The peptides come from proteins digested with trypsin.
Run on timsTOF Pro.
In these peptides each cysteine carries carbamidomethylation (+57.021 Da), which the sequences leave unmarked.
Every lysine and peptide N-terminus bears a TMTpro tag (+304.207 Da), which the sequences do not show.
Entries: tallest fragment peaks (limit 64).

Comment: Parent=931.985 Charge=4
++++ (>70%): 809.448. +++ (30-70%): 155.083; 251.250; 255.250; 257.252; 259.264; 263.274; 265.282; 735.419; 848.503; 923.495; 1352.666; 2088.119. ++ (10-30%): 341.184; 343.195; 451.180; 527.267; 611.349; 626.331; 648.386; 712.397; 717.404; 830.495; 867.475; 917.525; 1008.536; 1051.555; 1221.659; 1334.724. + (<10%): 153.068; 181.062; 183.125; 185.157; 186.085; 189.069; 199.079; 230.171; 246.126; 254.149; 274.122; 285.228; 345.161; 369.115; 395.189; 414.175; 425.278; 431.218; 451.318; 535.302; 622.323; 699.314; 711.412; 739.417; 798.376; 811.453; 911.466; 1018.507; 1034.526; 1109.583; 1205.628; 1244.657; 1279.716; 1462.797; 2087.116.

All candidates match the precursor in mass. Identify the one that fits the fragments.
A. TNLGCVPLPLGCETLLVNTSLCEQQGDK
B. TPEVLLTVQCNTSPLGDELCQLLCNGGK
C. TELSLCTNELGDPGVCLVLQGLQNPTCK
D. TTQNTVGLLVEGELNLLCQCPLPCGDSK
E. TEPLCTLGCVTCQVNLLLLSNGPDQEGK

Candidate C, TELSLCTNELGDPGVCLVLQGLQNPTCK.

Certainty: firm
Peak identities:
mz,ion
155.083,int(PG)
186.085,int(QG)
246.126,int(LC-CO)
254.149,int(PGV)
274.122,int(LC)
451.318,y1
527.267,int(PGVCL)
535.302,b2
611.349,y2
626.331,int(PGVCLV)
648.386,b3
712.397,y3
717.404,b4-H2O
735.419,b4
809.448,y4
830.495,b5-H2O
848.503,b5
923.495,y5
1008.536,b6
1034.526,y6-NH3
1051.555,y6
1109.583,b7
1221.659,y8
1352.666,b9
1462.797,y10
2088.119,y16